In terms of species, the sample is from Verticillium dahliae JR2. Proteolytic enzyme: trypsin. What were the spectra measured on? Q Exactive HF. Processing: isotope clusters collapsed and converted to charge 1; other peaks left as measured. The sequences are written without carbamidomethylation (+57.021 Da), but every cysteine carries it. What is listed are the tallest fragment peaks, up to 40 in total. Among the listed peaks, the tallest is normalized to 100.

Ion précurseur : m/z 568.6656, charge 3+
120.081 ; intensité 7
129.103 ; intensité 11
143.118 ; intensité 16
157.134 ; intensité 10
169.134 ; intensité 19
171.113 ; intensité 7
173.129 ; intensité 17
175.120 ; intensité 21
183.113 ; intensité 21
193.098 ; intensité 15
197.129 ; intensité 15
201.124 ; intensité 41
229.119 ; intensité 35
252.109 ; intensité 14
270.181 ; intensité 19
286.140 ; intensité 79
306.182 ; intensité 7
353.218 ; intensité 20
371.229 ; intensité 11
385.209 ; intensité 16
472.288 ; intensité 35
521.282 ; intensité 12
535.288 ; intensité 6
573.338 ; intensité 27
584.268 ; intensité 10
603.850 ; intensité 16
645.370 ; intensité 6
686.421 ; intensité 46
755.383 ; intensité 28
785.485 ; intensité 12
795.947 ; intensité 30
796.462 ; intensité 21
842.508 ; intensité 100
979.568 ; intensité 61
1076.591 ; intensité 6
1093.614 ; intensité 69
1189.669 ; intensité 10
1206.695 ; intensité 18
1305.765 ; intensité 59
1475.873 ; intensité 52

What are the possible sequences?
{"IDGIVINHGVLTPLSR": "99%"}

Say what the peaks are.
y1 175.120
y4 472.288
y5 573.338
y6 686.421
y7 785.485
y8 842.508
y9 979.568
y10 1093.614
y11 1206.695
y11²⁺ 603.850
y12 1305.765
y14 1475.873
y15²⁺ 795.947
b2 229.119
b3 286.140
y10-NH3 1076.591
y11-NH3 1189.669
a2 201.124
GI-CO internal 143.118
GI internal 171.113
NH internal 252.109
GIV internal 270.181
GVLT internal 371.229
DGIV internal 385.209

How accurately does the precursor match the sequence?
From the calculated m/z, 568.6649, an error of +1.2 ppm follows.

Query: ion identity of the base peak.
Identity of m/z 842.508: y8 - the last 8 residues (GVLTPLSR), charge 1+.

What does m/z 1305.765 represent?
m/z 1305.765 is assigned as y12, that is, the last 12 residues (VINHGVLTPLSR), charge 1+.

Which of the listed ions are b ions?
b2 and b3.